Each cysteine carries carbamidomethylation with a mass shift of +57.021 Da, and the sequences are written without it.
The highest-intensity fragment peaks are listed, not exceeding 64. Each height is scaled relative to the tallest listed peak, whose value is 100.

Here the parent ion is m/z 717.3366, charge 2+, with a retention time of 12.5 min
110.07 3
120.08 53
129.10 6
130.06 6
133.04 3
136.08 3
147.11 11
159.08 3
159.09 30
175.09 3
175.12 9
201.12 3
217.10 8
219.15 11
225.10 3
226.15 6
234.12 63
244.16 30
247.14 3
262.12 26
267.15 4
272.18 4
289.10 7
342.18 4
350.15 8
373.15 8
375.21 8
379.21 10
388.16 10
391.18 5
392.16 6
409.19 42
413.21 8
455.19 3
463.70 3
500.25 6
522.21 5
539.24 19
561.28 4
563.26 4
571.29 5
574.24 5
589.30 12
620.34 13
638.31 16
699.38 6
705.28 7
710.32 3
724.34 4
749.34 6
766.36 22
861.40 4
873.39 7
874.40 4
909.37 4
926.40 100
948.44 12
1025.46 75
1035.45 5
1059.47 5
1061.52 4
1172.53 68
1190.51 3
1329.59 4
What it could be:
1. ADWLSHYWMPK [0.99]
Modified residues: none
Elemental formula: C69H92N16O16S
Monoisotopic mass: 1432.6598 Da
Precursor error: -0.8 ppm
Intensity explained: 18%
Bond coverage: 8 of 10
Observed mass: 1432.659 Da
Order not shown by the fragments: A1-W3
Matched peaks: 110.07 is immonium H | 129.10 is y1-H2O | 136.08 is immonium Y | 147.11 is y1 | 159.08 is a2 | 159.09 is immonium W | 226.15 is y2-H2O | 244.16 is y2 | 373.15 is b3 | 375.21 is y3 | 561.28 is y4 | 710.32 is b6 | 724.34 is y5 | 861.40 is y6 | 873.39 is b7 | 948.44 is y7 | 1059.47 is b8 | 1061.52 is y8 | 1190.51 is b9

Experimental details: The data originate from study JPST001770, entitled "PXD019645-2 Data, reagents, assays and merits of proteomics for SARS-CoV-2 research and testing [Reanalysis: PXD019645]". enzyme=trypsin. Acquisition was done on Orbitrap Fusion Lumos.